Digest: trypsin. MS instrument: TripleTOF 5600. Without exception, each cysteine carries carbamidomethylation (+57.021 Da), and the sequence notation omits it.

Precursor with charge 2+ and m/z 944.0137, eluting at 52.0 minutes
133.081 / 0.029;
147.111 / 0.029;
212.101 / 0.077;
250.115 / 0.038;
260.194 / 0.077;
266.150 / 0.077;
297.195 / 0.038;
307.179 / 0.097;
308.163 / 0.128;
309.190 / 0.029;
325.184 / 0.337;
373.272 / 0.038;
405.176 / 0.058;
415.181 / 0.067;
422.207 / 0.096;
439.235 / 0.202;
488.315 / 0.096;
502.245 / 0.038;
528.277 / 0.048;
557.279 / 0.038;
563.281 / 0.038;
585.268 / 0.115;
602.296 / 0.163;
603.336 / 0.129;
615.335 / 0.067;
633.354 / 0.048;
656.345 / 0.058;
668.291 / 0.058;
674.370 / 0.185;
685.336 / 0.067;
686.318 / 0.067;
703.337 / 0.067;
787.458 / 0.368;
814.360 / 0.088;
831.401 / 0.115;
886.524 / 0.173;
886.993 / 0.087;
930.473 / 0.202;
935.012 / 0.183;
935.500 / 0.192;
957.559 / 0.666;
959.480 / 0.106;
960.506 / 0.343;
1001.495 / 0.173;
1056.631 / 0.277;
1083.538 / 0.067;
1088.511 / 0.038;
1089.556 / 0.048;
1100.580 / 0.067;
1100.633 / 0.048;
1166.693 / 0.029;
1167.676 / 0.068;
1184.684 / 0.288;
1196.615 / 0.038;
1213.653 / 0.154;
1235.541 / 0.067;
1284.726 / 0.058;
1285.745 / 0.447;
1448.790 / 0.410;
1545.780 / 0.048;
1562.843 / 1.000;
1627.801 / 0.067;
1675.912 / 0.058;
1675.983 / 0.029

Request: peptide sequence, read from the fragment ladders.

Precursor at m/z 944.0137 and 2+, hence neutral mass 1886.013 Da.

The y-ion series, read from the C-terminus, with a start of 19.018 (water plus a proton):
y1 147.111: +128.093 = K
y2 260.194: +113.083 = L/I
y4 488.315: +228.121 = possibly D + L/I, or E + V (order not shown)
y5 603.336: +115.021 = D
y6 674.370: +71.034 = A
y7 787.458: +113.088 = L/I
y8 886.524: +99.066 = V
y9 957.559: +71.035 = A
y10 1056.631: +99.072 = V
y11 1184.684: +128.053 = Q
y12 1285.745: +101.061 = T
y13 1448.790: +163.045 = Y
y14 1562.843: +114.053 = N
y15 1675.912: +113.069 = L/I
Mass difference, last y ion to MH+: 211.11 = possibly N + P (order not shown)

b series, reading in from the N-terminus, initial value a proton (1.007):
b2 212.101: +211.094 = possibly N + P (order not shown)
b3 325.184: +113.083 = L/I
b4 439.235: +114.051 = N
b5 602.296: +163.061 = Y
b6 703.337: +101.041 = T
b7 831.401: +128.064 = Q
b8 930.473: +99.072 = V
b9 1001.495: +71.022 = A
b10 1100.580: +99.085 = V
b11 1213.653: +113.073 = L/I

Result: [gap 211.094]LNYTQVAVLAD[gap 228.121]LK, incomplete where a mass is shown. L = Leu or Ile.

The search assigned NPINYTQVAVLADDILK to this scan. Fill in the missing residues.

NP accounts for the 211.094 gap (calc. 211.096).
DI accounts for the 228.121 gap (calc. 228.111).
The whole peptide comes to 1886.015 Da, against 1886.013 measured.

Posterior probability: 99%
Explained peaks:
- y14, 1562.84
- y9, 957.56
- y12, 1285.75
- y13, 1448.79
- y7, 787.46
- b3, 325.18
- y11, 1184.68
- y10, 1056.63
- b8, 930.47
- b4, 439.24
- precursor-NH3^2+, 935.50
- y6, 674.37
- precursor-H2O^2+, 935.01
- b9, 1001.50
- y8, 886.52
- b5, 602.30
- b11, 1213.65
- y5, 603.34
- b3-NH3, 308.16
- b5-NH3, 585.27
- b7, 831.40
- b3-H2O, 307.18
- b4-NH3, 422.21
- y4, 488.32
- b7-NH3, 814.36
- y16^2+, 886.99
- b2, 212.10
- y2, 260.19
- y11-NH3, 1167.68
- LADD internal, 415.18
- b6-H2O, 685.34
- b6-NH3, 686.32
- b6, 703.34
- b10-NH3, 1083.54
- b10, 1100.58
- b15, 1627.80
- y15, 1675.91
- a3, 297.20
- b11-NH3, 1196.62
- y1, 147.11
- y11-H2O, 1166.69